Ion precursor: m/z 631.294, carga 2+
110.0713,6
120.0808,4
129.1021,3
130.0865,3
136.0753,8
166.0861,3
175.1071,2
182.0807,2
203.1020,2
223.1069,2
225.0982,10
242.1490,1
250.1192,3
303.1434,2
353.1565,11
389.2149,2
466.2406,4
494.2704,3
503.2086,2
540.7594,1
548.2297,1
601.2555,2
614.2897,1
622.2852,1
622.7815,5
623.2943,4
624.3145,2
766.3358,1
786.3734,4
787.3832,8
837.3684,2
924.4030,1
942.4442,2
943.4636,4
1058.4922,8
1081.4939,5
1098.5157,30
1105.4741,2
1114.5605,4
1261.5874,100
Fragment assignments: 182.0807: y1 +Y, 1105.4741: y9, 548.2297: b4, 766.3358: b6 +AF, 837.3684: b7 +A, 924.4030: b8 +S, 540.7594: b9++ +R, 601.2555: b5-H2O, 622.2852: prec-H2O++, 622.7815: prec-NH3++, 120.0808: imm F, 136.0753: imm Y
Peptide candidates:
1. RMMEAFASRY (confidence 90%)
PTMs: none; Intensity explained: 12%; Protein match: Cytohesin-3 (CYTH3, O43739); Protein positions: 167-176; Measured neutral mass: 1260.573 Da; Order not fixed by the main ion series: M2-E4, A5-F6

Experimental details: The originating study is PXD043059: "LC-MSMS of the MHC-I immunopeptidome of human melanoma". The sample originates from Homo sapiens. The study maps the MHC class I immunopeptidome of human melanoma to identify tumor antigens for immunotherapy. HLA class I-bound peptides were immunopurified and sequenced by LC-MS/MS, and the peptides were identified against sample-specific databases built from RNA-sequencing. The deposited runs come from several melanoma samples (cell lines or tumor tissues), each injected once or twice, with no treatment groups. Sample details: extract: MHC class I immunoprecipitated peptides. Sample preparation did not include digestion with a protease. The mass spectrometer used for acquisition was orbitrap.